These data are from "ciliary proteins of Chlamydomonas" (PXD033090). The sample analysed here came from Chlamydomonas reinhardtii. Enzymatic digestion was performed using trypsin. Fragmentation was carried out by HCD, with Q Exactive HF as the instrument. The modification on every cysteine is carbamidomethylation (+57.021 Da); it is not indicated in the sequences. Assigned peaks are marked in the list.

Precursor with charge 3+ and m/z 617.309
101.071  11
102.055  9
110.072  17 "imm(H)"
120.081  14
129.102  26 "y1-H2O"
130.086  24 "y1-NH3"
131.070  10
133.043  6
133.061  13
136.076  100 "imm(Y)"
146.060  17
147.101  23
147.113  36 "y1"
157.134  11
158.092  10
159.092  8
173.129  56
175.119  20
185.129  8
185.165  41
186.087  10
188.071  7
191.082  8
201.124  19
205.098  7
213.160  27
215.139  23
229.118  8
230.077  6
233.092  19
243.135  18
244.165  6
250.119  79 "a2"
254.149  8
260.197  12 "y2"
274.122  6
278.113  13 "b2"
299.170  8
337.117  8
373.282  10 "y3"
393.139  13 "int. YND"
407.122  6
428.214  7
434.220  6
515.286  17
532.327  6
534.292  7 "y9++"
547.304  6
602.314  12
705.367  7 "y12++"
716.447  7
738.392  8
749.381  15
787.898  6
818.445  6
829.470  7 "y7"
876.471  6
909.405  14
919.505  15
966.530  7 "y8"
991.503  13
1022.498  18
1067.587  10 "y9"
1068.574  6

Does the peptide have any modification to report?
No.

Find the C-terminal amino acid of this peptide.
It is lysine (K).

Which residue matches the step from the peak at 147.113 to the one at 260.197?
Gap 113.084: leucine or isoleucine (L/I), residue mass 113.084.

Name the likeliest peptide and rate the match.
NYYNDITHNNLDLIK
Confidence: 0.99

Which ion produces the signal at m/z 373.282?
m/z 373.282 is y3: the last 3 residues (LIK), charge 1+.

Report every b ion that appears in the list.
b2.

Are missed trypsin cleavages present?
Count: 0.

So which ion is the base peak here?
The peak at m/z 136.076 is imm(Y): the immonium ion of tyrosine.